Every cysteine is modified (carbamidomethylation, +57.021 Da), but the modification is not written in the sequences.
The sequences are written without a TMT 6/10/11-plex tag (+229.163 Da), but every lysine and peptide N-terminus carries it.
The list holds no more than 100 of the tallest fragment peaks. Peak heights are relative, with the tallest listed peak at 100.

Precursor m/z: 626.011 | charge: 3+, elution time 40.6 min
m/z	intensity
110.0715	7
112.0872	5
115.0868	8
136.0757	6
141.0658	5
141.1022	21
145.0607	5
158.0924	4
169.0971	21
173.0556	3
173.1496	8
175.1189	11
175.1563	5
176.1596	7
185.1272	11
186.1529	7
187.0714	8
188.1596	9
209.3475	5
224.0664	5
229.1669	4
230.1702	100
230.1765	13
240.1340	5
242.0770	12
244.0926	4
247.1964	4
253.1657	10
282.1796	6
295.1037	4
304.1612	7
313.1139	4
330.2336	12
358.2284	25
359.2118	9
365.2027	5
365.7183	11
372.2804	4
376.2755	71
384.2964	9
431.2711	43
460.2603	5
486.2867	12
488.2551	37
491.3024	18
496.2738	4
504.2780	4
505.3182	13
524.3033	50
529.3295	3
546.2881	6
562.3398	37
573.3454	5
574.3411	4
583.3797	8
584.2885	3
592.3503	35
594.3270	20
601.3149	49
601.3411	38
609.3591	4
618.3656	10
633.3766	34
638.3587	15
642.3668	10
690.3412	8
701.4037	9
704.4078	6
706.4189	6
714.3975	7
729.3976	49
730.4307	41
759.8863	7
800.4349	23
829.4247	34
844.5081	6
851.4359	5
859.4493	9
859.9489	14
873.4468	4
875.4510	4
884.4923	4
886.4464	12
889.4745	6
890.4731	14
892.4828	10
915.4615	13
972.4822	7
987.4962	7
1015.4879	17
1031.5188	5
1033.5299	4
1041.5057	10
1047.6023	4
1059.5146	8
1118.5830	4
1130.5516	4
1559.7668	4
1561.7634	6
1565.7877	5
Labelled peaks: 376.2755 y1 +K, 505.3182 y2 +E, 253.1657 y2(2+), 592.3503 y3 +S, 431.2711 y5(2+) +LR, 1047.6023 y7 +GE, 524.3033 y7(2+), 638.3587 y9(2+) +LD, 358.2284 b1 +Q, 486.2867 b2 +Q, 601.3149 b3 +D, 714.3975 b4 +L, 829.4247 b5 +D, 886.4464 b6 +G, 1015.4879 b7 +E, 574.3411 y3-H2O, 844.5081 y5-NH3, 584.2885 b3-NH3, 330.2336 a1, 987.4962 a7, 112.0872 imm. R-NH3, 230.1702 intact tag
Shortlist:
- QQDLDGELRSEK (99%)
Elemental formula: C73[13C]8H136N20[15N]2O28; Calculated monoisotopic mass: 1875.0104 Da; Share of listed intensity explained: 40%; Cleavages seen: 10 of 11; Measured neutral mass: 1875.011 Da

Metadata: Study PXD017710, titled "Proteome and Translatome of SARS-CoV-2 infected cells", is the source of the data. The analysed material came from Homo sapiens. The sample: run type: fraction series; material: cells; fraction: 2. Protease used: trypsin. Fragmentation by HCD; spectra measured on Q Exactive HF.